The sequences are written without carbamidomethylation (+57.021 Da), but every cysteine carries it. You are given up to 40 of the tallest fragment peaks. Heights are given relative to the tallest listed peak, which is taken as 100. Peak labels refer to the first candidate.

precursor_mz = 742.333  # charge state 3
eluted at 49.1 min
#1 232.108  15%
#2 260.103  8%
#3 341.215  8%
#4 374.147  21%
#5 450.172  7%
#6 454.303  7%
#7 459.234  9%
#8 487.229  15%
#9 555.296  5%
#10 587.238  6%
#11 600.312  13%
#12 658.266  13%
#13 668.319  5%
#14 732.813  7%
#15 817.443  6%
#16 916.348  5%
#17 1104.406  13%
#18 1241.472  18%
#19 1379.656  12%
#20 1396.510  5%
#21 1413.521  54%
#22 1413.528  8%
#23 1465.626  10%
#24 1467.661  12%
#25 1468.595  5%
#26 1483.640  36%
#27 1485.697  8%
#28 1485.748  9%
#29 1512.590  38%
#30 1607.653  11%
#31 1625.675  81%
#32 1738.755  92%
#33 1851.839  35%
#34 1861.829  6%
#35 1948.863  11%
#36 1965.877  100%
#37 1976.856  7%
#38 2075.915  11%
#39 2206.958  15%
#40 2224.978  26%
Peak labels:
232.108 a2
260.103 b2
341.215 NII internal
374.147 b3
450.172 y3
454.303 NIIL internal
459.234 a4
487.229 b4
587.238 y4
600.312 b5
658.266 y5
916.348 y7
1104.406 y9
1241.472 y10
1396.510 y12-NH3
1413.528 y12
1512.590 y13
1607.653 y14-H2O
1625.675 y14
1738.755 y15
1851.839 y16
1948.863 y17-NH3
1965.877 y17
2224.978 p
Sequence: CVNIILVGDHGMEEAHCDR, confident, 99%
PTMs: only the fixed ones; Monoisotopic mass: 2223.9823 Da; Backbone bonds with an ion: 12 of 18; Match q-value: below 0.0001; Order not fixed by the main ion series: C1-V2, G8-D9, G11-M12, C17-R19

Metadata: The peptides result from digestion with trypsin. The instrument used was timsTOF Pro.